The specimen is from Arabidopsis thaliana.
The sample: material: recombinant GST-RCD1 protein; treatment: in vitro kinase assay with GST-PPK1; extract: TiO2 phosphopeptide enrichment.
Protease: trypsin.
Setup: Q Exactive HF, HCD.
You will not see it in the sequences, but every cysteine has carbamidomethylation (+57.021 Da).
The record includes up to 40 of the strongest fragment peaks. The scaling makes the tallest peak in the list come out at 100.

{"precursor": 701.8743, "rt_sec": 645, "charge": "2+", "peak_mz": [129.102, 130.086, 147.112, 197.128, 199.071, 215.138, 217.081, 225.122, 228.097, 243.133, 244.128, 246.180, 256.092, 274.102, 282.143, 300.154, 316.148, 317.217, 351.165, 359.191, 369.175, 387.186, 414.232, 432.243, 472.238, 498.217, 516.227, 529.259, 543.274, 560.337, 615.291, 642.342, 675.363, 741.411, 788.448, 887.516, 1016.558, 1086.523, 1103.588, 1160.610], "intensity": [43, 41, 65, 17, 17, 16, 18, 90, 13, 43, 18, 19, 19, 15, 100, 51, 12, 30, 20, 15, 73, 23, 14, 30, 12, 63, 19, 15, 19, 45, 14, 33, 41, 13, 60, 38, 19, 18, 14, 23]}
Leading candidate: [Formyl]-LTGSEVLDKDAVK
Confidence: fairly confident, 90%
Formula: C60H103N15O23
Matched intensity: 90%
Bond coverage: 11 of 12
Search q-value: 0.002
Observed mass: 1401.734 Da
Peak identities:
ion	m/z
y1-H2O	129.102
y1-NH3	130.086
y1	147.112
int. SE-H2O	199.071
a2	215.138
int. SE	217.081
b2-H2O	225.122
b2	243.133
int. DK	244.128
y2	246.180
int. GSE-H2O	256.092
int. GSE	274.102
b3-H2O	282.143
b3	300.154
int. SEV	316.148
y3	317.217
a4	359.191
b4-H2O	369.175
b4	387.186
y4-H2O	414.232
y4	432.243
int. LDKD	472.238
b5-H2O	498.217
b5	516.227
y5	560.337
b6	615.291
y6	675.363
y7	788.448
y8	887.516
y9	1016.558
b10	1086.523
y10	1103.588
y11	1160.610